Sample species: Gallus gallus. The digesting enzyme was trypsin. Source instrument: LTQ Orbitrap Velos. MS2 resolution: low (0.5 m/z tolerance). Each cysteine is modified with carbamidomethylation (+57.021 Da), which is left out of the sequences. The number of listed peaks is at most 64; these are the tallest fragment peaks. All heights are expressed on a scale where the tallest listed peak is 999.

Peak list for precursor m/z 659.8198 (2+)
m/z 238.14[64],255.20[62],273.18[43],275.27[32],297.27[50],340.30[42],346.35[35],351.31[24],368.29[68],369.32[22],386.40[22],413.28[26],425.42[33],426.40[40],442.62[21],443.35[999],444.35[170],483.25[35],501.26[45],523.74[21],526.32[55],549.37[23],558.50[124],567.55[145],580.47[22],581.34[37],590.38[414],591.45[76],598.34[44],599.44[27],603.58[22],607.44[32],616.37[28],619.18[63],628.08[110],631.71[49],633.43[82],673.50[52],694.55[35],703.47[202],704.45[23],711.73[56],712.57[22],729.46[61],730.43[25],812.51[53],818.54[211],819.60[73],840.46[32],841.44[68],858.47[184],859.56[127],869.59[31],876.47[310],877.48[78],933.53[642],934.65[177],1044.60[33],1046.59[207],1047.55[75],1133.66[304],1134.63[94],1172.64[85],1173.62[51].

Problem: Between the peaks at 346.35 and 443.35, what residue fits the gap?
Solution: The gap is 97.00, which matches proline (P), residue mass 97.05.

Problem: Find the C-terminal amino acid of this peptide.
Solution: K (lysine).

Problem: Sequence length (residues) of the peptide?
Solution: Residue count: 12.

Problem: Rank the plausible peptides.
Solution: GQSIDDLM[Oxidation]PAQK
Confidence in the match: very strong

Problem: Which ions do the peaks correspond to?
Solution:
ion	m/z
b3-H2O+	255.20
b3+	273.18
y2+	275.27
y3+	346.35
b4-H2O+	368.29
b4+	386.40
y4-H2O+	425.42
y4-NH3+	426.40
y4+	443.35
y4+ M+1	444.35
b5-H2O+	483.25
b5+	501.26
y10-H2O++	558.50
y10++	567.55
y5+	590.38
y5+ M+1	591.45
b6-H2O+	598.34
b6+	616.37
y6+	703.47
y6+ M+1	704.45
b7+	729.46
b7+ M+1	730.43
y7+	818.54
y7+ M+1	819.60
b8-H2O+	858.47
b8-H2O+ M+1	859.56
b8+	876.47
b8+ M+1	877.48
y8+	933.53
y8+ M+1	934.65
b10+	1044.60
y9+	1046.59
y9+ M+1	1047.55
y10+	1133.66
y10+ M+1	1134.63
b11+	1172.64
b11+ M+1	1173.62

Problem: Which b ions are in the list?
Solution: b3, b4, b5, b6, b7, b8, b10 and b11.